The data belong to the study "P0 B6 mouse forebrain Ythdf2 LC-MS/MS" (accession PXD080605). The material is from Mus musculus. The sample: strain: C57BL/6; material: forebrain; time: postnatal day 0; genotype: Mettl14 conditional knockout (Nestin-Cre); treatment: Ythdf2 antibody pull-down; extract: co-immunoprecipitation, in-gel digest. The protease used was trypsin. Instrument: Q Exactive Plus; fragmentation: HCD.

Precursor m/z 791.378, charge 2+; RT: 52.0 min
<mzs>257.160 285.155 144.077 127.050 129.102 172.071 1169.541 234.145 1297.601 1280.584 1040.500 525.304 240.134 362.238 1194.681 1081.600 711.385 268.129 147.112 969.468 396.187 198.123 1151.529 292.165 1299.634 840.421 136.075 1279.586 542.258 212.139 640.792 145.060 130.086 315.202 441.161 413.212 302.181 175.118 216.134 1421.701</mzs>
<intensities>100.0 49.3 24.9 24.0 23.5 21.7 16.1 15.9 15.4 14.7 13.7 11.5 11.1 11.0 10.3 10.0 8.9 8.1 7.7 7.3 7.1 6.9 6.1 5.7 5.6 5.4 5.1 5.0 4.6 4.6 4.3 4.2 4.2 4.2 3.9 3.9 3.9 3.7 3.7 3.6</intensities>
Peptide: (+57.02)-NLQEAEEWYKSK (prob. 0.75); something unlisted (prob. 0.25)
Neutral mass: 1580.741 Da
Ions assigned:
129.102	y1-H2O
130.086	y1-NH3
136.075	immonium Y
144.077	a1
147.112	y1
172.071	b1
216.134	y2-H2O
234.145	y2
257.160	a2
268.129	b2-NH3
285.155	b2
292.165	internal-YK
362.238	y3
396.187	b3-NH3
413.212	b3
525.304	y4
542.258	b4
640.792	y10-NH3++
711.385	y5
840.421	y6
969.468	y7
1040.500	y8
1151.529	y9-H2O
1169.541	y9
1279.586	y10-H2O
1280.584	y10-NH3
1297.601	y10